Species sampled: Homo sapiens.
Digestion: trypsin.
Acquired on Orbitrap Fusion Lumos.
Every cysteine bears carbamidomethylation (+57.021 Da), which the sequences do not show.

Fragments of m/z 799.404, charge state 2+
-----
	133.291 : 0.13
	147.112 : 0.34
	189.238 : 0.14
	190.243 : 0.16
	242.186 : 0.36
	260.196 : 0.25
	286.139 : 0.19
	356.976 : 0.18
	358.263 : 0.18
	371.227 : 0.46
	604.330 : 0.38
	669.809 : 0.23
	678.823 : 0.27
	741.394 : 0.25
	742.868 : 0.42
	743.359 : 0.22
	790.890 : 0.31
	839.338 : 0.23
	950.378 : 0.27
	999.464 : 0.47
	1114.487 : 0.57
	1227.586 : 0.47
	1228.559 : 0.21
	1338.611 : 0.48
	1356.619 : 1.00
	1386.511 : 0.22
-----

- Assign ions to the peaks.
  y1 +K 147.112
y2 +L 260.196
y5 +SQE 604.330
y6 +H 741.394
y8 +EE 999.464
y9 +D 1114.487
y10 +L 1227.586
y11 +E 1356.619
y11^2 678.823
y12^2 +K 742.868
b2 +LK 242.186
b3 +E 371.227
b11 1338.611
b11^2 669.809
precursor-NH3^2 790.890

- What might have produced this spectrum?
  LKELDEEHSQELK
How sure: 99%

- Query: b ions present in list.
  b2, b3 and b11.

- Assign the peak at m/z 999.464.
  The identity of the m/z 999.464 peak is y8: the last 8 residues (EEHSQELK), charge 1+.